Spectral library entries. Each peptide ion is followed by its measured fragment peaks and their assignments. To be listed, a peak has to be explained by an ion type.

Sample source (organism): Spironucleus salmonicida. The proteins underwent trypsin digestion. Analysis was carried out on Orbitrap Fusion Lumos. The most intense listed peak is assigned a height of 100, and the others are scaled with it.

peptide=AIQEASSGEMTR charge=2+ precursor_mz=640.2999
1095.470 (28)[y10+] 1078.448 (15)[y10-NH3+]
967.414 (100)[y9+] 838.371 (78)[y8+]
767.333 (91)[y7+] 680.301 (45)[y6+]
593.268 (20)[y5+] 539.234 (66)[y10-H2O++]
442.229 (9)[b4+] 407.207 (7)[y3+]
329.144 (6)[internal QEA] 313.186 (19)[b3+]
258.108 (17)[internal QE] 185.128 (10)[b2+]
175.118 (4)[y1+] 157.133 (31)[a2+]
Confidence: 99%

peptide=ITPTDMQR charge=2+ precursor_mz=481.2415
747.345 (100)[y6+] 650.292 (59)[y5+]
549.244 (36)[y4+] 434.218 (21)[y3+]
374.176 (68)[y6++] 314.134 (5)[internal PTD]
215.139 (13)[b2+] 187.144 (21)[a2+]
175.119 (5)[y1+]
Confidence: 99%